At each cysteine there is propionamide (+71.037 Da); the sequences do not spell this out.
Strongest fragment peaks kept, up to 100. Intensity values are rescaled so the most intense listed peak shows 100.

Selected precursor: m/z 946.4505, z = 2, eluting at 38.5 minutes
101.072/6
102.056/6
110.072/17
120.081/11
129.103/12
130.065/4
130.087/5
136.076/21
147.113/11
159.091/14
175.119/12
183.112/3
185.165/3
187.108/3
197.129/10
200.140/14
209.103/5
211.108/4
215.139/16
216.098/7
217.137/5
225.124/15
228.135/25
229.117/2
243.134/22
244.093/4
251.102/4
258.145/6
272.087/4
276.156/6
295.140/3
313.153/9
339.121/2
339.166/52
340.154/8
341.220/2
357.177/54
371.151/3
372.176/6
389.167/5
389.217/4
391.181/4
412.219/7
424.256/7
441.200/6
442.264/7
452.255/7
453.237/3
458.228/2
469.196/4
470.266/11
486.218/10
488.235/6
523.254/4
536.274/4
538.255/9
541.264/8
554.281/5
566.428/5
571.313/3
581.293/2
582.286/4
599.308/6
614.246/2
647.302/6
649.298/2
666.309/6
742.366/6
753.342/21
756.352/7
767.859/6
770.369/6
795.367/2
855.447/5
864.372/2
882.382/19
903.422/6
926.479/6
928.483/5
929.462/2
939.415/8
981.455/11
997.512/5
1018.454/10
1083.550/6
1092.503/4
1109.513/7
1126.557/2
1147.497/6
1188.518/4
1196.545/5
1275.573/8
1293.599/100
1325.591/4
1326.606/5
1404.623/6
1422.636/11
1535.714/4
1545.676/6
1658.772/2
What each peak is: immonium Q 101.072, a(1) 102.056, immonium F 120.081, y(1)-H2O 129.103, y(1)-NH3 130.087, y(1) 147.113, internal LN-CO 200.140, internal VE-H2O 211.108, a(2) 215.139, internal SQ 216.098, b(2)-H2O 225.124, internal LN 228.135, internal VE 229.117, b(2) 243.134, y(2)-H2O 258.145, y(2) 276.156, internal PSQ-H2O 295.140, internal PSQ 313.153, b(3)-H2O 339.166, b(3)-NH3 340.154, internal LNL 341.220, b(3) 357.177, y(3) 391.181, internal PSQV 412.219, a(4) 442.264, b(4)-H2O 452.255, b(4)-NH3 453.237, b(4) 470.266, y(4) 538.255, internal PSQVE 541.264, a(5) 571.313, b(5)-H2O 581.293, b(5) 599.308, y(11) 2+ 647.302, y(5) 666.309, y(6) 753.342, y(7)-H2O 864.372, y(7) 882.382, y(8) 981.455, y(9) 1109.513, y(10) 1196.545, y(11) 1293.599, y(12)-H2O 1404.623, y(12) 1422.636, y(13) 1535.714
Top hit: ELNLEPSQVESQFDEK, 0.99
Calculated monoisotopic mass: 1890.8847 Da; Mass error: +0.9 ppm; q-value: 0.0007; Peptide ends: one end was not made by the enzyme

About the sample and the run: Digested with trypsin. Acquisition instrument: Q Exactive.